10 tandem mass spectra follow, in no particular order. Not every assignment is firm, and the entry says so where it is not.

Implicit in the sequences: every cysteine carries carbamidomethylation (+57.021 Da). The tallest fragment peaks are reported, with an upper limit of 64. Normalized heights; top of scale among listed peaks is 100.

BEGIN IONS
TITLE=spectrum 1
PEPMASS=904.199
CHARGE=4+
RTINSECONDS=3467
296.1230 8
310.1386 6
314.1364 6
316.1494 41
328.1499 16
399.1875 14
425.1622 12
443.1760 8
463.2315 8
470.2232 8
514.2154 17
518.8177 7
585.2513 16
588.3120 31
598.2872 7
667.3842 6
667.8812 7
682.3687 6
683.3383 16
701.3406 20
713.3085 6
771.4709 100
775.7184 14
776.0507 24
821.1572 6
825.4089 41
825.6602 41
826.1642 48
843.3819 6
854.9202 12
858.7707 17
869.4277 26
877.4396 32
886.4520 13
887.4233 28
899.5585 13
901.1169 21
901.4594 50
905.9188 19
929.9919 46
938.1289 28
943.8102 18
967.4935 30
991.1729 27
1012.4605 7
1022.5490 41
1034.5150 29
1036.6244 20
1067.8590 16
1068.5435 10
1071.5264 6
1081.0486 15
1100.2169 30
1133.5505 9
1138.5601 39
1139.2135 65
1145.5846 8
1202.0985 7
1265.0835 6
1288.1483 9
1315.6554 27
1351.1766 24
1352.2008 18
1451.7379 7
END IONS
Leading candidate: TVDPTEAAQAGGLDEDGKGPEQNPAEHKPSVIVTR
Est. probability: 0.90
Fragment ions: y7 771.47; y8 899.56; y9 1036.62; y9++ 518.82; y12++ 667.38; y17++ 929.99; y19++ 1022.55; y22++ 1202.10; y25++ 1315.66; y25+++ 877.44; y26++ 1351.18; y26+++ 901.12; y27+++ 943.81; y28+++ 967.49; y29+++ 991.17; y31+++ 1067.86; y32+++ 1100.22; y32++++ 825.41; y33+++ 1138.56; b3 316.15; DPT-H2O internal 296.12; PTE-H2O internal 310.14; DPT internal 314.14; PTE internal 328.15; PTEA internal 399.19; DPTE internal 443.18; PTEAA internal 470.22; y12++ 13C 667.88; y32++++ 13C 825.66; y26+++ 13C 901.46

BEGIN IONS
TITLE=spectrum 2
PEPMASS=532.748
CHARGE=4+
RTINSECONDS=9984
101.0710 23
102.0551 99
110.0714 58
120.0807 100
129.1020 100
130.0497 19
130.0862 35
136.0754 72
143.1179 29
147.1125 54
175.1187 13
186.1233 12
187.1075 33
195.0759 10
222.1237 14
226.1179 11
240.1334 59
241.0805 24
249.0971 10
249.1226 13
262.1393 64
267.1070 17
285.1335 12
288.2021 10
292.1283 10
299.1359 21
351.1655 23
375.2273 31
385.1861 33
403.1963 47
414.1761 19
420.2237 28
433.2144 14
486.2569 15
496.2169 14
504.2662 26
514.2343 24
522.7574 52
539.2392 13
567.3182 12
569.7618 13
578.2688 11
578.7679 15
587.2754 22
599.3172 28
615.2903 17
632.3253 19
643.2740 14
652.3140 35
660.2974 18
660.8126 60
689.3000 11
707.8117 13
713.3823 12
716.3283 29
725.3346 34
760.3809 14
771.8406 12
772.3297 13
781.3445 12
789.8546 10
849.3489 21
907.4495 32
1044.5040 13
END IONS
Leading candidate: EKYQEEFEHFQQELDK at M+1
Est. probability: 0.90
Fragment ions: y1 147.11; y2 262.14; y3 375.23; y4 504.27; y5 632.33; y6 760.38; y7 907.45; y8 1044.50; y8++ 522.76; y9++ 587.28; y10++ 660.81; y11++ 725.33; y12++ 789.85; y1-H2O 129.10; y1-NH3 130.09; y4-H2O 486.26; y5-NH3 615.29; y9-H2O++ 578.27; y9-NH3++ 578.77; y11-H2O++ 716.33; y12-NH3++ 781.34; b2-H2O 240.13; b3-H2O 403.20; b5-H2O 660.30; a1 102.06; EH-H2O internal 249.10; EH internal 267.11; HF internal 285.13; YQ internal 292.13; FEH internal 414.18; KYQ internal 420.22; Q immonium 101.07; H immonium 110.07; F immonium 120.08; Y immonium 136.08

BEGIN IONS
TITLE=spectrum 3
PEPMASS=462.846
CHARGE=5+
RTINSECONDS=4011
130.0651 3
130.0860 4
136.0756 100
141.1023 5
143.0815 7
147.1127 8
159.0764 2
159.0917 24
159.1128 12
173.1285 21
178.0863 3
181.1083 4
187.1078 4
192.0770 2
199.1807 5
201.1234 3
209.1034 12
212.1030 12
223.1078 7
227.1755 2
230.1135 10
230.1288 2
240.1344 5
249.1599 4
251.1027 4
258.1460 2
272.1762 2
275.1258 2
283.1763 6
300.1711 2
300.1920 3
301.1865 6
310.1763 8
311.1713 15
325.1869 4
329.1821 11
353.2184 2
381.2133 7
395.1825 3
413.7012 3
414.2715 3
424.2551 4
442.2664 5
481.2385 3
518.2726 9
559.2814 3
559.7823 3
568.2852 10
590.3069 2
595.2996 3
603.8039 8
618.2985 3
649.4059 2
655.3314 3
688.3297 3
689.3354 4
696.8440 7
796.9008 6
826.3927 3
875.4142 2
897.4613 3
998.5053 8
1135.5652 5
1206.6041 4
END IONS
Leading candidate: AASVLLYSLWAHTELHHAYK
Est. probability: 0.99
Fragment ions: y1 147.11; y2 310.18; y3 381.21; y4 518.27; y5 655.33; y7 897.46; y8 998.51; y9 1135.57; y9++ 568.29; y10 1206.60; y10++ 603.80; y11++ 696.84; y13++ 796.90; b2 143.08; b3 230.11; b4 329.18; b5 442.27; y1-NH3 130.09; y9-H2O++ 559.28; y11-NH3++ 688.33; b3-H2O 212.10; b4-H2O 311.17; b5-H2O 424.26; a4 301.19; a5 414.27; AS internal 159.08; SV-CO internal 159.11; SL-CO internal 173.13; AH-CO internal 181.11; SV internal 187.11; LL-CO internal 199.18; SL internal 201.12; AH internal 209.10; YS-CO internal 223.11; LL internal 227.18; ASV-H2O internal 240.13; YS internal 251.10; ASV internal 258.15; LW-CO internal 272.18; HH internal 275.13; LW internal 300.17; SVL internal 300.19; WAH internal 395.18; HTEL internal 481.24; Y immonium 136.08; W immonium 159.09; y9-H2O++ 13C 559.78

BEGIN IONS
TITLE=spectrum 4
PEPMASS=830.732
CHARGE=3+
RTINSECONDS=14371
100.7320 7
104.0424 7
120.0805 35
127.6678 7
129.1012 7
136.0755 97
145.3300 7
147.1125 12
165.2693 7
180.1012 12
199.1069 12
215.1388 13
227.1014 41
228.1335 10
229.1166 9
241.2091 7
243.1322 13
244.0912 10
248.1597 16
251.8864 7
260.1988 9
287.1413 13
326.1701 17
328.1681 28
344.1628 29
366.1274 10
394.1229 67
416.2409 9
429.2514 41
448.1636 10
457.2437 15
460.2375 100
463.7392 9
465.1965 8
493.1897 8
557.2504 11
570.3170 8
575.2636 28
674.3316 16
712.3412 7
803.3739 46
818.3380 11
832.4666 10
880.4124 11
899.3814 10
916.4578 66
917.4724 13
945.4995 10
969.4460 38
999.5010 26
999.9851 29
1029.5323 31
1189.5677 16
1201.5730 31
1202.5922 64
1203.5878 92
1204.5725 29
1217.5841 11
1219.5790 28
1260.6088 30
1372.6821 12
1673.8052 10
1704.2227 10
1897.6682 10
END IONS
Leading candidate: DN(deam)YVPEVSALDQEIIEVDPDTK
Est. probability: 0.90
Fragment ions: y1 147.11; y2 248.16; y4 460.24; y5 575.26; y6 674.33; y7 803.37; y8 916.46; y9 1029.53; y18++ 999.50; b3 394.12; b4 493.19; y1-H2O 129.10; y5-H2O 557.25; a3 366.13; a4 465.20; VPE internal 326.17; Y immonium 136.08

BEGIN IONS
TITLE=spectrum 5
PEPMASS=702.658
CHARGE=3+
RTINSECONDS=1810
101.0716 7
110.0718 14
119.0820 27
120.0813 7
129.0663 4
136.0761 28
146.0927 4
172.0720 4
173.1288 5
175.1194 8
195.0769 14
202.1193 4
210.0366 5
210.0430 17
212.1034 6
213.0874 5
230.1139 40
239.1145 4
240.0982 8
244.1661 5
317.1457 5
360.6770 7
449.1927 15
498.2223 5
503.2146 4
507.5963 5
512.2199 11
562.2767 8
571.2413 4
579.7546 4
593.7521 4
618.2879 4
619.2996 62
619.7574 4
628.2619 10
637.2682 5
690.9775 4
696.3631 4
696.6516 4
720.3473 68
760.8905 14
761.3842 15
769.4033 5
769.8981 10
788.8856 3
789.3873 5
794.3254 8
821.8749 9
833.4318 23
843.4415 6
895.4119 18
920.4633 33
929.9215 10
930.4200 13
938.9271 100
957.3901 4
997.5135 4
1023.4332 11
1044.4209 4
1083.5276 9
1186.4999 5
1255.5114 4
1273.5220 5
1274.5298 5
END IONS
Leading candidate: TQSFCRNEYSLTGLCNR
Est. probability: 0.99
Fragment ions: y1 175.12; y3 449.19; y4 562.28; y5 619.30; y6 720.35; y6++ 360.68; y7 833.43; y8 920.46; y9 1083.53; y13++ 821.87; y14++ 895.41; y15++ 938.93; b2 230.11; b3 317.15; b8 1023.43; b8++ 512.22; b9 1186.50; b9++ 593.75; b10 1273.52; b10++ 637.27; y15-H2O++ 929.92; y15-NH3++ 930.42; b2-H2O 212.10; b2-NH3 213.09; b8-H2O++ 503.21; b10-H2O 1255.51; b10-H2O++ 628.26; a2 202.12; prec-H2O+++ 696.65; Q immonium 101.07; F immonium 120.08; Y immonium 136.08; b10 13C 1274.53

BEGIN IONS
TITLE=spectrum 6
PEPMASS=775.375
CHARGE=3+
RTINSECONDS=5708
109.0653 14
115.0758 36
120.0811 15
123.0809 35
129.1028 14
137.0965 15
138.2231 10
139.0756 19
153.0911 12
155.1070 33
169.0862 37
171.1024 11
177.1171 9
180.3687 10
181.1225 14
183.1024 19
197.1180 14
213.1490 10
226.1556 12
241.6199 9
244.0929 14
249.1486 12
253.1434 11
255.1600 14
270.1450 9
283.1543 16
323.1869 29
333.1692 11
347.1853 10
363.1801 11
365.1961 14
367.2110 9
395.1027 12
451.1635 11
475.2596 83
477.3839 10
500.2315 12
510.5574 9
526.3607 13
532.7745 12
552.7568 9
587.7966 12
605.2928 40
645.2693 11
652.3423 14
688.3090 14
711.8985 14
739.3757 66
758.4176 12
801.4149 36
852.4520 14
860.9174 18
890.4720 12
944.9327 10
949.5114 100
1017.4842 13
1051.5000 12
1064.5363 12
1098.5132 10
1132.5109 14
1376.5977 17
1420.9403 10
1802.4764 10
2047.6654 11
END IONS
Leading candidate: KPTYDPVSEDQDPLSSDFKR
Est. probability: 0.99
Fragment ions: y4++ 283.15; y5 652.34; y6 739.38; y7 852.45; y8 949.51; y8++ 475.26; y9 1064.54; y9++ 532.77; y19++ 1098.51; b2 226.16; b5 605.29; b7 801.41; b9 1017.48; b10 1132.51; b12++ 688.31; y10-H2O++ 587.80; DQ internal 244.09; F immonium 120.08

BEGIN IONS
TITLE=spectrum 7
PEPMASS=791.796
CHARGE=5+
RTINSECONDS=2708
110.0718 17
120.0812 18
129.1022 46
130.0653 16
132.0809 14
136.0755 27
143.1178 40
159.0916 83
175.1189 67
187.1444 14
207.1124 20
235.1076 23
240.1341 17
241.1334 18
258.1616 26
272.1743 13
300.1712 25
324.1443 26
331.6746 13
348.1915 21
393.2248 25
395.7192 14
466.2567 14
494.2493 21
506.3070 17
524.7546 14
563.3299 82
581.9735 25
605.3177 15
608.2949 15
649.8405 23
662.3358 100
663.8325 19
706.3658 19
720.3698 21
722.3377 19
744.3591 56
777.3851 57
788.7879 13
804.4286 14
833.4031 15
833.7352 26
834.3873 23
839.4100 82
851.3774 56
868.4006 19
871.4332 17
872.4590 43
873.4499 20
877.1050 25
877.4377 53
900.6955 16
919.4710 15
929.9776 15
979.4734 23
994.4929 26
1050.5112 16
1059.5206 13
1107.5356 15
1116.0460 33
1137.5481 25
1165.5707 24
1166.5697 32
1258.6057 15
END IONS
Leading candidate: GIWHNNEKSFLIWVNEEDHTRVISMEKGGNMKR
Est. probability: 0.99
Fragment ions: y1 175.12; y5 605.32; y6 662.34; y6++ 331.67; y7++ 395.72; y8 919.47; y9 1050.51; y10 1137.55; y15++ 872.46; y15+++ 581.97; y16++ 929.98; y17++ 994.49; y19++ 1116.05; y19+++ 744.36; y20++ 1165.57; y20+++ 777.39; y21++ 1258.61; y21+++ 839.41; y22+++ 877.11; b4 494.25; b5 608.29; b6 722.34; b7 851.38; b8 979.47; b11++ 663.83; b12++ 720.37; y19-NH3++ 1107.54; b9-H2O++ 524.75; a2 143.12; a4 466.26; SF-CO internal 207.11; SF internal 235.11; IW-CO internal 272.17; IW internal 300.17; WH internal 324.14; SFL internal 348.19; H immonium 110.07; F immonium 120.08; W immonium 159.09; y22+++ 13C 877.44

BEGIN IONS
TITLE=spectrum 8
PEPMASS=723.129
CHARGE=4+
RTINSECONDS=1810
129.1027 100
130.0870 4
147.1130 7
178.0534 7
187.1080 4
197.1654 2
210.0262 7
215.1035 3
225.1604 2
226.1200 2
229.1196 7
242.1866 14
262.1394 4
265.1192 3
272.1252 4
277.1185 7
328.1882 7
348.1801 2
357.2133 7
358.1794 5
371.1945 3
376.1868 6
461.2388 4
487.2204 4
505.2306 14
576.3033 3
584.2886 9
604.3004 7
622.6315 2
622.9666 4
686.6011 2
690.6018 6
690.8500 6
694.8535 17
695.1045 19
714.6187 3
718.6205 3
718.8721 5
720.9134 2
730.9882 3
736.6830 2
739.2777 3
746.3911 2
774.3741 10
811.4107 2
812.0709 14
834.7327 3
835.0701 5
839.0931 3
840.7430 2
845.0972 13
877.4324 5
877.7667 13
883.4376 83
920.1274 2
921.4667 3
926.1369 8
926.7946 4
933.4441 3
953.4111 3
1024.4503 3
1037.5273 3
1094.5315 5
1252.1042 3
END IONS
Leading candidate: LKDVLLQVDDERRNAEQYKDQADK
Est. probability: 0.99
Fragment ions: y1 147.11; y2 262.14; y4 461.24; y13++ 811.41; y14+++ 584.29; y15++ 933.44; y15+++ 622.63; y18+++ 736.68; y19+++ 774.37; y20+++ 812.07; y21+++ 845.10; y22+++ 883.44; y23+++ 926.14; y23++++ 694.85; b2 242.19; b3 357.21; y1-H2O 129.10; y1-NH3 130.09; b2-NH3 225.16; prec-H2O++++ 718.62; prec-NH3++++ 718.87; DVL internal 328.19; y15+++ 13C 622.97; y23++++ 13C 695.10

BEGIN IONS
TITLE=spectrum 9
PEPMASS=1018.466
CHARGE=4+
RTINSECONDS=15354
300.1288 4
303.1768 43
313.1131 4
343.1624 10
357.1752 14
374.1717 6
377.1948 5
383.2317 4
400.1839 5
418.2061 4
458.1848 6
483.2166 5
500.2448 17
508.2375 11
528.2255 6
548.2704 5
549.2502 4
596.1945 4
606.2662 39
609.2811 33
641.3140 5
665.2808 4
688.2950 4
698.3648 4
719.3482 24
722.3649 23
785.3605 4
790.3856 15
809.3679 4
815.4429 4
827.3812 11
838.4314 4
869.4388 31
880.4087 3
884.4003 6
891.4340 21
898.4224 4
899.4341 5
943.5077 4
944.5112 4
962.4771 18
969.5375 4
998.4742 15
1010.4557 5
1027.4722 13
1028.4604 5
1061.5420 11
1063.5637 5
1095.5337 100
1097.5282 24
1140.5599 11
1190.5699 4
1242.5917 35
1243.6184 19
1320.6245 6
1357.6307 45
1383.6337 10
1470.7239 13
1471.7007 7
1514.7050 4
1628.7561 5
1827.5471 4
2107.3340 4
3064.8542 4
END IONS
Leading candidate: SLGQNPTEAELQDMINEVDADGNGTIDFPEFLTMMAR at M+1
Est. probability: 0.50
Other possibilities: SLGQNPTEAELQDMINEVDADGN(deam)GTIDFPEFLTMMAR (prob. 0.35); SLGQNPTEAELQDMIN(deam)EVDADGNGTIDFPEFLTMMAR (prob. 0.05)
Fragment ions for the first candidate: y3 377.19; y4 508.24; y5 609.28; y6 722.36; y7 869.44; y8 998.47; y9 1095.53; y9++ 548.27; y10 1242.59; y11 1357.63; y12 1470.72; y14 1628.76; b5 500.24; b8 827.38; b9 898.42; b10 1027.47; b11 1140.56; b13 1383.63; b14 1514.71; y16-H2O++ 891.43; b5-NH3 483.22; b8-H2O 809.37; b9-H2O 880.41; b10-NH3 1010.46; GQN internal 300.13; NEV internal 343.16; LQD internal 357.18; FPE internal 374.17; NEVD internal 458.18; PTEAE internal 528.23; PTEAEL internal 641.31

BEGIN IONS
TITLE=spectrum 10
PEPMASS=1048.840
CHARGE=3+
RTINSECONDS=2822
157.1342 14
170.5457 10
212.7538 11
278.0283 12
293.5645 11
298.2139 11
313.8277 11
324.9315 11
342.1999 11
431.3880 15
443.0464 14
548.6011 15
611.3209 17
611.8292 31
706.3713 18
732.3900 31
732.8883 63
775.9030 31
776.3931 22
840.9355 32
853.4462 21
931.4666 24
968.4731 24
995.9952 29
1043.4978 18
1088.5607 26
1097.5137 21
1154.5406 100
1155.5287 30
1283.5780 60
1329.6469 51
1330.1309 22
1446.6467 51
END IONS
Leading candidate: ALSSQHQARIEIESFYEGEDFSETLTR at M+1
Est. probability: 0.90
Fragment ions: y6 706.37; y7 853.45; y8 968.47; y9 1097.51; y10 1154.54; y11 1283.58; y12 1446.65; b11++ 611.32; b13++ 732.39; b14++ 775.90; b15-NH3++ 840.94; a2 157.13; b13++ 13C 732.89

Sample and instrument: In terms of species, the sample is from Homo sapiens. The protease here was trypsin. Dissociation method: HCD.